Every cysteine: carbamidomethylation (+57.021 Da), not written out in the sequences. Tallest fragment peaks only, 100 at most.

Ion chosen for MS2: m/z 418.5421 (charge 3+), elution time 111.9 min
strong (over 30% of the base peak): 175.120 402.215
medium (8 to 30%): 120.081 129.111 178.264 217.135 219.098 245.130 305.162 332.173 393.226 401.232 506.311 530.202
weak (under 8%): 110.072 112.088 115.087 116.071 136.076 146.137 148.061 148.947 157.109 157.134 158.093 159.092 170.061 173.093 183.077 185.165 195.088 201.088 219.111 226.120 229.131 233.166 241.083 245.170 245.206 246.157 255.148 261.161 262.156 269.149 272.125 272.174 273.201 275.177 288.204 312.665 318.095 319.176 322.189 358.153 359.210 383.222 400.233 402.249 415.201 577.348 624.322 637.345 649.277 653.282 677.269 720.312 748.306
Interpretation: HGYDGFAIFAR
Confidence: 0.99
Precursor error: +4.4 ppm; Share of listed intensity explained: 47%; Cleavages seen: 8 of 10; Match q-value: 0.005
Labelled peaks: H immonium = 110.072; R-NH3 immonium = 112.088; F immonium = 120.081; Y immonium = 136.076; y1-H2O = 157.109; y1-NH3 = 158.093; y1 = 175.120; b2 = 195.088; y2-NH3 = 229.131; int IF-CO = 233.166; y2 = 246.157; int IF = 261.161; b3 = 358.153; y3 = 393.226; y4 = 506.311; b5 = 530.202; y5 = 577.348; a6 = 649.277; b6 = 677.269; a7 = 720.312; b7 = 748.306

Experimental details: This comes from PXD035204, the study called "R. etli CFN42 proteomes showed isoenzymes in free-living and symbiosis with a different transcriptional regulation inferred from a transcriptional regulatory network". The sample under study is from Rhizobium etli CFN 42. Recorded for this sample: strain: CFN42; material: bacteroids from root nodules; setting: symbiosis with Phaseolus vulgaris; time: 18 days post-inoculation. The sample was digested using trypsin. Recorded with HCD fragmentation (instrument: LTQ).